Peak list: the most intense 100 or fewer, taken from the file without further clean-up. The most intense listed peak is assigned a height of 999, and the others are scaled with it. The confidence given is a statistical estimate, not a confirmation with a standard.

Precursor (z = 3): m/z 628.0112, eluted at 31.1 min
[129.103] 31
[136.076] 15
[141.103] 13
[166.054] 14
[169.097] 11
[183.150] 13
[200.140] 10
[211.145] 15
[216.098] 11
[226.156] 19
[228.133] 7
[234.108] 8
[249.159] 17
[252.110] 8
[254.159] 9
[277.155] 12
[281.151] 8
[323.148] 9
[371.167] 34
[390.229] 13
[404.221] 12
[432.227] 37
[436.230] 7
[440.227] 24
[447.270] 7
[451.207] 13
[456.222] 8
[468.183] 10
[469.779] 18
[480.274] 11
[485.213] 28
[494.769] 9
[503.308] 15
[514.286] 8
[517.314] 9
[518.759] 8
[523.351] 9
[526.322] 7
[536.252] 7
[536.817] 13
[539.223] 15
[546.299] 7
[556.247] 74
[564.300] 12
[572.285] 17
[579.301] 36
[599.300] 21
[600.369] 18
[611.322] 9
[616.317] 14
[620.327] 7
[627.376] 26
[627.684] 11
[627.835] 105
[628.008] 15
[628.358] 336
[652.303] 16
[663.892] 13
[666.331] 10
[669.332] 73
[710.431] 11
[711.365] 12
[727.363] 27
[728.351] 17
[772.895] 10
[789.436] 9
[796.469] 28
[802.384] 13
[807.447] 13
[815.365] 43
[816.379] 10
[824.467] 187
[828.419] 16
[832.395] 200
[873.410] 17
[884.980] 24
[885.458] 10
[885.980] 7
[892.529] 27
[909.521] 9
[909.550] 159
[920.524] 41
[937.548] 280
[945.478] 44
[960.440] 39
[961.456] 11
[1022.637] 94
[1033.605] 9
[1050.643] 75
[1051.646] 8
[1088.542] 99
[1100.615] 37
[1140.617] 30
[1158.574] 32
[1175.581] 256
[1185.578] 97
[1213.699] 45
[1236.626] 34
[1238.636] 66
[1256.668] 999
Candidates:
1) LPKNKENIIYLANHQS (99%)
PTMs: none; Calculated monoisotopic mass: 1881.0108 Da; Precursor mass error: +0.5 ppm; Matched intensity: 37%; Taxon: Homo sapiens
Peak identities: 136.08: Y immonium | 183.15: a2 | 211.15: b2 | 216.10: y2-H2O | 234.11: y2 | 323.15: int. ANH | 371.17: y3 | 404.22: b7-NH3(2+) | 436.23: int. LANH | 451.21: int. ANHQ | 468.18: y4-NH3 | 485.21: y4 | 517.31: b9-NH3(2+) | 539.22: y5-NH3 | 556.25: y5 | 628.01: precursor(3+) | 652.30: y6-NH3 | 663.89: b11(2+) | 669.33: y6 | 710.43: b6 | 796.47: a7 | 807.45: b7-NH3 | 815.37: y7-NH3 | 824.47: b7 | 832.40: y7 | 884.98: y15(2+) | 909.55: a8 | 920.52: b8-NH3 | 937.55: b8 | 945.48: y8 | 1022.64: a9 | 1033.61: b9-NH3 | 1050.64: b9 | 1051.65: b9 13C | 1213.70: b10

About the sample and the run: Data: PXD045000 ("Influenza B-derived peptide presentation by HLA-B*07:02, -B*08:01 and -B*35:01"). This one is from Homo sapiens. Sample details: strain: C1R.B*07:02; material: B-lymphoblastoid cells; genotype: transfected with HLA-B*07:02; treatment: uninfected; extract: HLA class I peptides immunopurified with W6/32 antibody; fraction: pool 6. The samples were not digested with a protease. Measurements were performed with Q Exactive as the instrument.